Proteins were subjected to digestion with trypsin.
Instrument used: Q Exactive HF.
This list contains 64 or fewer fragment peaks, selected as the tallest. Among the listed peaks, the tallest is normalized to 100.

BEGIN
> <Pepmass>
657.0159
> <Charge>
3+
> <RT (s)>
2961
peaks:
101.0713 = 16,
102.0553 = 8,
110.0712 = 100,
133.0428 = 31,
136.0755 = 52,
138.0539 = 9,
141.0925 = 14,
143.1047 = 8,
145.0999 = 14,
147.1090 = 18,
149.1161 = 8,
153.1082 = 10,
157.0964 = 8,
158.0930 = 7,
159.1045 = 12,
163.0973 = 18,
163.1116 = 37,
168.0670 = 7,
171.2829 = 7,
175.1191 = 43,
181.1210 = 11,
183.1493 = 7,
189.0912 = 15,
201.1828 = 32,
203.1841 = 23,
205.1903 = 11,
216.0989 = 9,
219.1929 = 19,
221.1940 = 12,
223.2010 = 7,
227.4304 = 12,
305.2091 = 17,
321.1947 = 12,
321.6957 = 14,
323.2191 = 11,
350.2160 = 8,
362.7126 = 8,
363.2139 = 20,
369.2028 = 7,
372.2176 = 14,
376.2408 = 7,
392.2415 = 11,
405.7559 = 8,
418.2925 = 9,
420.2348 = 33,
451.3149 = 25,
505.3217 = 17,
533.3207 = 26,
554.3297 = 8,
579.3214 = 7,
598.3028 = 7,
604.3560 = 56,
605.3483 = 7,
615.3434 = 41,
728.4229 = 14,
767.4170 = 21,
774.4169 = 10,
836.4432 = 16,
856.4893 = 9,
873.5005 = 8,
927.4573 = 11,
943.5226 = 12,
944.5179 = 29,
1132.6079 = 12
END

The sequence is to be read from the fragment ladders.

Charge 3+ and m/z 657.0159 put the neutral mass of the precursor at 1968.026 Da.

y series, read from the C-terminus, beginning at water plus a proton (19.018):
y1 175.1191: +156.1013 = R
y 615.3434: +440.2243 = an open gap
y 728.4229: +113.0795 = L/I
y 856.4893: +128.0664 = Q
y 943.5226: +87.0333 = S
The last y ion falls 1025.51 short of MH+, which corresponds to an open gap

b series, reading in from the N-terminus, initial value a proton (1.007):
b1 420.2348: +419.2275 = D with the terminal +304.21
b2 533.3207: +113.0859 = L/I
b3 604.3560: +71.0353 = A
b4 767.4170: +163.0610 = Y
b5 927.4573: +160.0403 = C(+57.02)

Joining the ladders at b 927.4573 and y 943.5226: 99.06 = V

Combined: [+304.2054]-DLAYC[+57.0215]VSQL[440.2243]R. These steps give only the mass of each gap. L = Leu or Ile.

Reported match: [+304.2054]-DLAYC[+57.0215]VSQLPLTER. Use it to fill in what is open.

Gap 440.2243 -> PLTE (440.227)
Peptide mass: 1968.029 Da (calculated).

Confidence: very strong, 99%
Identified fragments:
175.1191,y1
615.3434,y5
728.4229,y6
856.4893,y7
943.5226,y8
420.2348,b1
533.3207,b2
604.3560,b3
767.4170,b4
927.4573,b5
158.0930,y1-NH3
392.2415,a1
505.3217,a2
101.0713,immonium Q
102.0553,immonium E
133.0428,immonium C(cam)
136.0755,immonium Y
305.2091,tag ion